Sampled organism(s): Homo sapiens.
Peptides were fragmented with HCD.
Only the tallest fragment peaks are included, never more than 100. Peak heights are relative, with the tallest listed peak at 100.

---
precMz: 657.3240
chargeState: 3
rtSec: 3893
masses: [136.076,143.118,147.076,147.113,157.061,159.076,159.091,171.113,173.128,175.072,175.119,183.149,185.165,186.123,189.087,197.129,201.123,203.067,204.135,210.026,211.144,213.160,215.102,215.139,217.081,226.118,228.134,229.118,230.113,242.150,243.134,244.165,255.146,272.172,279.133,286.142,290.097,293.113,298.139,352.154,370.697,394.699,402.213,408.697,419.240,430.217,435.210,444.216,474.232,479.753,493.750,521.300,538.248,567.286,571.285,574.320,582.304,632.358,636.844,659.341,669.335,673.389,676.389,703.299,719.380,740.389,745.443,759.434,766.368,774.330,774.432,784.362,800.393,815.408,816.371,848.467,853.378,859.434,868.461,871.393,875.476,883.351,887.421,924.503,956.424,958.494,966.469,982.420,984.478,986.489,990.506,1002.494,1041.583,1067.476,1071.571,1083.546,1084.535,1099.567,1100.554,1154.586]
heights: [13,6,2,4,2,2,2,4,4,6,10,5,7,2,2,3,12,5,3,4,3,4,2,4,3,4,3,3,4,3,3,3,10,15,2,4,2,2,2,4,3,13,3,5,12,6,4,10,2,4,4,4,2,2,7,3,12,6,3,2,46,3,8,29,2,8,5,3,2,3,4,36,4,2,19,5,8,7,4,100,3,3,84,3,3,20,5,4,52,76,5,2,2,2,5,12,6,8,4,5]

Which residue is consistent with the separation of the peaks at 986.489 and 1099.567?
A difference of 113.078 is observed; it matches leucine or isoleucine (L/I), residue mass 113.084.

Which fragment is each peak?
immonium Y at 136.076, internal-AV-CO at 143.118, a2 at 147.076, b2-H2O at 157.061, internal-AV at 171.113, internal-IS-CO at 173.128, b2 at 175.072, y1 at 175.119, internal-VI-CO at 185.165, internal-SE-CO at 189.087, internal-IS at 201.123, internal-SD at 203.067, internal-VI at 213.160, internal-SE at 217.081, internal-DI at 229.118, y2-NH3 at 255.146, y2 at 272.172, internal-SDS at 290.097, b6++ at 352.154, y3-NH3 at 402.213, b7++ at 408.697, y3 at 419.240, b8-H2O++ at 435.210, b8++ at 444.216, b9++ at 493.750, y4 at 582.304, y5 at 669.335, b6 at 703.299, y6 at 784.362, y7-H2O at 853.378, y7 at 871.393, b8 at 887.421, a9 at 958.494, y8-H2O at 966.469, y8 at 984.478, b9 at 986.489, y9 at 1083.546, b10 at 1099.567, y10 at 1154.586

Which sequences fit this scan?
1) SSERQDIAVISDSYFPR (confidence 0.99)

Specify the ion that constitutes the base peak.
The peak at m/z 871.393 comes from y7, that is, the last 7 residues (SDSYFPR), charge 1+.

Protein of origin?
Laminin subunit gamma-1 (LAMC1, P11047), residues 541 to 557.

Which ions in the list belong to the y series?
y1, y2, y3, y4, y5, y6, y7, y8, y9 and y10.

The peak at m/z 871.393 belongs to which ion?
The peak at m/z 871.393 is y7: the last 7 residues (SDSYFPR), charge 1+.